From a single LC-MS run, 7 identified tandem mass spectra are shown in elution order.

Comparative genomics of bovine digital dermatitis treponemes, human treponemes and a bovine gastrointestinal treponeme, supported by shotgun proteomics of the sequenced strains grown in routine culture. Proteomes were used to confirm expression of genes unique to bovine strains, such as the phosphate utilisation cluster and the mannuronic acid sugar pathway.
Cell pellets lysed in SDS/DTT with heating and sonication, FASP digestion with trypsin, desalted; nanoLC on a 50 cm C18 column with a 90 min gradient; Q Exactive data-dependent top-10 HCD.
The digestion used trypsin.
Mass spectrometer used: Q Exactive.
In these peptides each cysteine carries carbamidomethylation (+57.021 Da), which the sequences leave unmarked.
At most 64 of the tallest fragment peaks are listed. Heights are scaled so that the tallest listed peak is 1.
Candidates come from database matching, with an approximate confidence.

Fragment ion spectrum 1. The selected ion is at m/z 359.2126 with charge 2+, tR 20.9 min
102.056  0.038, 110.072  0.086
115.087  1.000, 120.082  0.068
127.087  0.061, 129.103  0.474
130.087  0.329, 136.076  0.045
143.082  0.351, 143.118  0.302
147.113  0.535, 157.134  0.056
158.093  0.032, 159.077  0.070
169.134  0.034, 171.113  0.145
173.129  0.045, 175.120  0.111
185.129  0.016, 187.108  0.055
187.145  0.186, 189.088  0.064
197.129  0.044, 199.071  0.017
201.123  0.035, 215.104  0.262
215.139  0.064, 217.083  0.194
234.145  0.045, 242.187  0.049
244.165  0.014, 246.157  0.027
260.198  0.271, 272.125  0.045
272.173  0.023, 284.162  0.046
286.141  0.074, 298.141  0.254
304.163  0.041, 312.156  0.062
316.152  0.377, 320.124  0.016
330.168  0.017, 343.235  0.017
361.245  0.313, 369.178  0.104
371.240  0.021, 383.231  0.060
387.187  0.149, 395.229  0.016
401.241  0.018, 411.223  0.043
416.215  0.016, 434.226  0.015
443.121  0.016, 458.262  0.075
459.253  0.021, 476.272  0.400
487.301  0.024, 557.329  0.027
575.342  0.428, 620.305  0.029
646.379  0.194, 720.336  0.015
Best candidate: AAVDTIK (99%)
Precursor mass error: +5.3 ppm; Share of listed intensity explained: 83%; Cleavages seen: 6 of 6; Order not shown by the fragments: none
Assigned peaks: a2 115.087 | y1 147.113 | y1-H2O 129.103 | y5 575.342 | y4 476.272 | internal-VDT 316.152 | b2 143.082 | y1-NH3 130.087 | y3 361.245 | internal-AV-CO 143.118 | y2 260.198 | internal-VD 215.104 | internal-VDT-H2O 298.141 | internal-DT 217.083 | y6 646.379 | internal-TI-CO 187.145 | internal-AVDT 387.187 | internal-AV 171.113 | y4-H2O 458.262 | internal-AVD 286.141 | internal-TI 215.139 | internal-DT-CO 189.088 | internal-DTI-H2O 312.156 | internal-VD-CO 187.108 | y2-H2O 242.187 | internal-TI-H2O 197.129 | y5-H2O 557.329 | internal-DT-H2O 199.071 | internal-DTI 330.168 | y3-H2O 343.235

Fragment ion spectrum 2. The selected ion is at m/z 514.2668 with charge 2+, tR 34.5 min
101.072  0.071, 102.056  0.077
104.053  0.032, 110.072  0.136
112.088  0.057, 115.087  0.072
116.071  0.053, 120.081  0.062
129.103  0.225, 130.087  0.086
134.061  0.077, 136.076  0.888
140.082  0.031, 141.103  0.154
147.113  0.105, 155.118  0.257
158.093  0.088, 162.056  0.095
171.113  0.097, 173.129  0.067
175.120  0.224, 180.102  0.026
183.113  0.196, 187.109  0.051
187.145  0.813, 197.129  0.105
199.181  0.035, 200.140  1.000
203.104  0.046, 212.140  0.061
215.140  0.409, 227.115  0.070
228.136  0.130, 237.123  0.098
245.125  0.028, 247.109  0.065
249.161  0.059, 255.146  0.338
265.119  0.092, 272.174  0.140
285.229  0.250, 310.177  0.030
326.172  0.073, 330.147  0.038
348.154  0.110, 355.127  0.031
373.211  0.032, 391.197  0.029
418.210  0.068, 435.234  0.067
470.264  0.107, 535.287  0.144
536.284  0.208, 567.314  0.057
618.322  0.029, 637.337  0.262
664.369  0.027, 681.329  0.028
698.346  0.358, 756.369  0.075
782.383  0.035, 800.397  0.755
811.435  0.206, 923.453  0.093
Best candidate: NIYTTYPR (99%)
Precursor mass error: +5.4 ppm; Share of listed intensity explained: 47%; Cleavages seen: 6 of 7; Order not shown by the fragments: N1-I2
Assigned peaks: a2 200.140 | imm(Y) 136.076 | y6 800.397 | y2-NH3 255.146 | y5 637.337 | y1 175.120 | y4 536.284 | y2 272.174 | b2 228.136 | internal-YT-CO 237.123 | internal-YT 265.119 | y1-NH3 158.093 | b6 756.369 | y3-NH3 418.210 | y3 435.234 | internal-YT-H2O 247.109 | imm(R-NH3) 112.088 | internal-TT 203.104 | y6-H2O 782.383 | b3 391.197

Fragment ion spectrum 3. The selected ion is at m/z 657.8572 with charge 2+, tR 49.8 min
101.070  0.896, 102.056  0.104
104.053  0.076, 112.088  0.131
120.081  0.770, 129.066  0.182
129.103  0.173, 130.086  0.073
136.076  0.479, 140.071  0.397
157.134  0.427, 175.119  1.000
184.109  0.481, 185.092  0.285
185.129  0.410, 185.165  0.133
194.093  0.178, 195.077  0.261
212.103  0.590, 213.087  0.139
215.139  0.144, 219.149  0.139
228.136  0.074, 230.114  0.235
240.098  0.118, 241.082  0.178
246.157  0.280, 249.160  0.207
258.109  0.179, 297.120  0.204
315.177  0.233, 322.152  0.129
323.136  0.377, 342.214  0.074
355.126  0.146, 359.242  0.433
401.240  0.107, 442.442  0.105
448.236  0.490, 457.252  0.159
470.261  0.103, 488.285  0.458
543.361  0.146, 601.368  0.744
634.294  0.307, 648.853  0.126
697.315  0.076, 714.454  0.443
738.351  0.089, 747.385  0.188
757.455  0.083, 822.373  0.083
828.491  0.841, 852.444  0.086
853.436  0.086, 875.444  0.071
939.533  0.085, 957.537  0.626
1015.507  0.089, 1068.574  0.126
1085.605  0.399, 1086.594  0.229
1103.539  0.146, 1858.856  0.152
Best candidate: QTQENLLELAR (99%)
Precursor mass error: +4.5 ppm; Share of listed intensity explained: 54%; Cleavages seen: 9 of 10; Order not shown by the fragments: Q1-T2
Assigned peaks: y1 175.119 | a1 101.070 | y7 828.491 | y5 601.368 | y8 957.537 | b2-H2O 212.103 | y4 488.285 | y6 714.454 | y3 359.242 | internal-LA-CO 157.134 | internal-LA 185.129 | y9 1085.605 | y2 246.157 | b2 230.114 | internal-QE 258.109 | b2-NH3 213.087 | imm(R-NH3) 112.088 | y9-NH3 1068.574 | precursor-H2O^2 648.853 | internal-QE-H2O 240.098 | imm(E) 102.056 | y8-H2O^2 470.261 | y8-H2O 939.533 | b6-NH3 697.315 | y3-NH3 342.214 | internal-NL 228.136

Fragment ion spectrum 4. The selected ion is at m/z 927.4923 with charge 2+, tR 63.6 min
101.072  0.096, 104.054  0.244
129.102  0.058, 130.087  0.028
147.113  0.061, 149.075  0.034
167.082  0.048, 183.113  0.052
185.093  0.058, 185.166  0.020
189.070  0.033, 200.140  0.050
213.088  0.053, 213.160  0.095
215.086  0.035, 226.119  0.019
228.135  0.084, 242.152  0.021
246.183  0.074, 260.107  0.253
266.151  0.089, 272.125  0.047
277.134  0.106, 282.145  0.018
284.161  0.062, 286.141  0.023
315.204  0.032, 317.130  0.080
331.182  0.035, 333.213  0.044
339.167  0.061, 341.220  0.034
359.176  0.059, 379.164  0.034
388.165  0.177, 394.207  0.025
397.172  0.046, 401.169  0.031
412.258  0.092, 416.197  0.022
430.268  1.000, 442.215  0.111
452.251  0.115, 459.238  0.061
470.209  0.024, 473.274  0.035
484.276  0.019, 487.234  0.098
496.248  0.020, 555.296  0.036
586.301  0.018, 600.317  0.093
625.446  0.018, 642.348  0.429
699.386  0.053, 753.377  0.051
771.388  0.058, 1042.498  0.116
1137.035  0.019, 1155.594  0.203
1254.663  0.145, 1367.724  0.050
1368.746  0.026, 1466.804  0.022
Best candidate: AGMQVLVIDGVEPDPSVK (99%)
Precursor mass error: +5.2 ppm; Share of listed intensity explained: 83%; Cleavages seen: 12 of 17; Order not shown by the fragments: A1-M3, D9-V11, P13-D14
Assigned peaks: y4 430.268 | y6 642.348 | b3 260.107 | imm(M) 104.054 | y11 1155.594 | b4 388.165 | y12 1254.663 | y10 1042.498 | b5 487.234 | a2 101.072 | internal-VL 213.160 | b6 600.317 | y4-H2O 412.258 | internal-PSV-H2O 266.151 | internal-QV 228.135 | internal-GMQ 317.130 | y2 246.183 | internal-PSV 284.161 | a5 459.238 | y1 147.113 | internal-MQV 359.176 | y1-H2O 129.102 | internal-PS 185.093 | y7 771.388 | b7 699.386 | internal-PD 213.088 | y7-H2O 753.377 | internal-QV-CO 200.140 | internal-PS-H2O 167.082 | internal-DGV 272.125 | internal-PDPS 397.172 | y3 333.213 | internal-QVL 341.220 | internal-GM 189.070 | y3-H2O 315.204 | internal-DGVE 401.169 | y1-NH3 130.087 | b5-NH3 470.209 | internal-IDG 286.141 | internal-GMQV 416.197 | y14 1466.804 | internal-VL-CO 185.166

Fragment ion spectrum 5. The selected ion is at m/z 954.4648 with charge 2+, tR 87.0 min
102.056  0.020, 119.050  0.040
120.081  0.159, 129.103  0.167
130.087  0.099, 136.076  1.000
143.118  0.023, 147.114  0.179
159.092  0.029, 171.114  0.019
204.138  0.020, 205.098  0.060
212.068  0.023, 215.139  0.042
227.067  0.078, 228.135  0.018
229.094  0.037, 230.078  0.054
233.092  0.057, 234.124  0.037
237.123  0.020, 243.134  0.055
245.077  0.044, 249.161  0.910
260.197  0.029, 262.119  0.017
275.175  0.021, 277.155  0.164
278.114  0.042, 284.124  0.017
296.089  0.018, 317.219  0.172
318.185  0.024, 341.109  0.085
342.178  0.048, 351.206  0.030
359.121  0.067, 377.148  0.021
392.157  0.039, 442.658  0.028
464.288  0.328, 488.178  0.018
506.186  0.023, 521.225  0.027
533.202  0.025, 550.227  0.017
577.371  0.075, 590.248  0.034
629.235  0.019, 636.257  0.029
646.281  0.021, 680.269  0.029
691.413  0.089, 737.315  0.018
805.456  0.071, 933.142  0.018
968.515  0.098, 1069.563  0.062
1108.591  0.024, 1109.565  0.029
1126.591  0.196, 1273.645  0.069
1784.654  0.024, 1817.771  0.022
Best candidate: YIEDNFGTYNNIFGLK (99%)
Precursor mass error: +2.6 ppm; Share of listed intensity explained: 87%; Cleavages seen: 12 of 15; Order not shown by the fragments: Y1-I2, E3-D4, N5-F6
Assigned peaks: imm(Y) 136.076 | a2 249.161 | y4 464.288 | y10 1126.591 | y1 147.114 | y3 317.219 | y1-H2O 129.103 | b2 277.155 | imm(F) 120.081 | y1-NH3 130.087 | y8 968.515 | y6 691.413 | internal-EDN-H2O 341.109 | internal-ED-H2O 227.067 | y5 577.371 | y7 805.456 | internal-EDN 359.121 | y9 1069.563 | internal-FG 205.098 | internal-IE 243.134 | internal-DN 230.078 | internal-NNI 342.178 | internal-ED 245.077 | internal-YN 278.114 | internal-IE-CO 215.139 | internal-YNN 392.157 | internal-NF-CO 234.124 | internal-NN 229.094 | y10-NH3 1109.565 | y2 260.197 | b4 521.225 | internal-GL-CO 143.118 | internal-EDNF 506.186 | internal-DNF 377.148 | imm(E) 102.056 | internal-GL 171.114 | internal-NI 228.135 | internal-NF 262.119

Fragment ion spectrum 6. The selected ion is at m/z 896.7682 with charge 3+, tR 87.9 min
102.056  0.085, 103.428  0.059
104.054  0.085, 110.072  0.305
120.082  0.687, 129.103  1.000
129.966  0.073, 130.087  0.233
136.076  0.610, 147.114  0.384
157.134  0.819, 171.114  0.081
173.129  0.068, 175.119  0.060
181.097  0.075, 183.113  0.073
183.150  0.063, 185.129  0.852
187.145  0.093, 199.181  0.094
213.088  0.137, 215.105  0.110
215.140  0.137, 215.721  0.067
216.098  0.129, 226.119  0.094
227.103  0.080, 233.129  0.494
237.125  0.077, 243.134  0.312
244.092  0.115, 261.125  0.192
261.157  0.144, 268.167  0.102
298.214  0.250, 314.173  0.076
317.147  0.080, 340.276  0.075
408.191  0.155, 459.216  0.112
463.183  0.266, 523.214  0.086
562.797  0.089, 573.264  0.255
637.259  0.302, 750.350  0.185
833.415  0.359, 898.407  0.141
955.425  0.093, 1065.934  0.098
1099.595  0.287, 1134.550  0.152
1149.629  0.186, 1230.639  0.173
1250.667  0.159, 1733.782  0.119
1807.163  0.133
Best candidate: ALLESQTLKDMPYSDVFINDM[Oxidation]NK (90%)
Precursor mass error: +0.2 ppm; Share of listed intensity explained: 75%; Cleavages seen: 10 of 22; Order not shown by the fragments: A1-L2, E4-D10, P12-F17
Assigned peaks: y1-H2O 129.103 | b2 185.129 | a2 157.134 | imm(F) 120.082 | imm(Y) 136.076 | internal-PY-CO 233.129 | y1 147.114 | y7-CH4SO 833.415 | internal-LE 243.134 | y5 637.259 | b10 1099.595 | internal-PYSD 463.183 | y5-CH4SO 573.264 | b3 298.214 | y1-NH3 130.087 | internal-PY 261.125 | y6 750.350 | b11 1230.639 | y3 408.191 | y10-CH4SO 1134.550 | y2 261.157 | internal-TL 215.140 | internal-SQ 216.098 | internal-DV 215.105 | internal-TL-CO 187.145 | y4 523.214 | imm(E) 102.056 | imm(M) 104.054 | internal-SQT 317.147

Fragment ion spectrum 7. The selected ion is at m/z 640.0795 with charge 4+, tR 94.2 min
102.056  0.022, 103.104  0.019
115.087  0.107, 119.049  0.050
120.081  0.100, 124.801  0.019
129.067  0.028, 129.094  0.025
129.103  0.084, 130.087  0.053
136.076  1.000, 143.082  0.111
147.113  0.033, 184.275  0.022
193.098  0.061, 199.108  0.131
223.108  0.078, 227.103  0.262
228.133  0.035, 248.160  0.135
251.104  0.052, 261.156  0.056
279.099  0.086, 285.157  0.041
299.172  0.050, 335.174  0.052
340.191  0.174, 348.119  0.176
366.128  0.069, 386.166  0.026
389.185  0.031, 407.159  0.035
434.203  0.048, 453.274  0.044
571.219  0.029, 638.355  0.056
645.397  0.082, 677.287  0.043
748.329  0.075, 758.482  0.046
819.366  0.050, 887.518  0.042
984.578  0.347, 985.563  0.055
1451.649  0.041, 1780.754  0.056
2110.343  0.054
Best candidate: AAGYADQAAIYDSYLPEILNAVTK (90%)
Precursor mass error: +5.5 ppm; Share of listed intensity explained: 84%; Cleavages seen: 11 of 23; Order not shown by the fragments: G3-A5, D6-Q7, I10-L15, L19-V22
Assigned peaks: imm(Y) 136.076 | y9 984.578 | internal-PE 227.103 | internal-YDS-H2O 348.119 | internal-LPE 340.191 | y2 248.160 | internal-PE-CO 199.108 | b2 143.082 | a2 115.087 | internal-YD 279.099 | y1-H2O 129.103 | y6 645.397 | internal-SY-CO 223.108 | b8 748.329 | internal-YDS 366.128 | internal-PEILNA 638.355 | y1-NH3 130.087 | internal-SY 251.104 | b9 819.366 | internal-LNA 299.172 | b5 434.203 | y7 758.482 | internal-LPEI 453.274 | b7 677.287 | y8 887.518 | internal-NAV 285.157 | internal-GYAD 407.159 | internal-LN 228.133 | y1 147.113 | internal-AG 129.067 | internal-ADQA 386.166 | imm(E) 102.056